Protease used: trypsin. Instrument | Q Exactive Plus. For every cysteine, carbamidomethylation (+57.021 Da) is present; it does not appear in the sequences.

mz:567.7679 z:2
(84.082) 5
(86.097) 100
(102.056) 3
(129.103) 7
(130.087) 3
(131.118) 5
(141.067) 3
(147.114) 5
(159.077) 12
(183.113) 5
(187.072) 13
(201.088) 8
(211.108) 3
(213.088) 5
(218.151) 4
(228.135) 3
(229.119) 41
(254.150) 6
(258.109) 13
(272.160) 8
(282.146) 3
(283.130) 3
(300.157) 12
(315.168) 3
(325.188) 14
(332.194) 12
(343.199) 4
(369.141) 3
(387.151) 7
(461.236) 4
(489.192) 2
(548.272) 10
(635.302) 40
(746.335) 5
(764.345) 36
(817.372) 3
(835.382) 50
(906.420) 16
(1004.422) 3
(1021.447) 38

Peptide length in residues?
The peptide has 11 residues.

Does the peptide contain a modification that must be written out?
Yes, it is modified: deamidation on N2.

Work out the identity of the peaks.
{"84.08": "imm. K-NH3", "86.10": "imm. L/I", "102.06": "imm. E", "129.10": "y1-H2O", "130.09": "y1-NH3", "147.11": "y1", "159.08": "internal-N(deam)A-CO", "187.07": "internal-N(deam)A", "201.09": "internal-AE", "211.11": "b2-H2O", "218.15": "y2", "229.12": "b2", "258.11": "internal-N(deam)AA", "272.16": "a3", "282.15": "b3-H2O", "283.13": "b3-NH3", "300.16": "b3", "315.17": "y3-NH3", "332.19": "y3", "387.15": "internal-N(deam)AAE", "461.24": "y4", "548.27": "y5", "635.30": "y6", "746.34": "y7-H2O", "764.35": "y7", "817.37": "y8-H2O", "835.38": "y8", "906.42": "y9", "1004.42": "y10-NH3", "1021.45": "y10"}

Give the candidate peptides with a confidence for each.
LN(deam)AAESSENAK (confidence 0.99)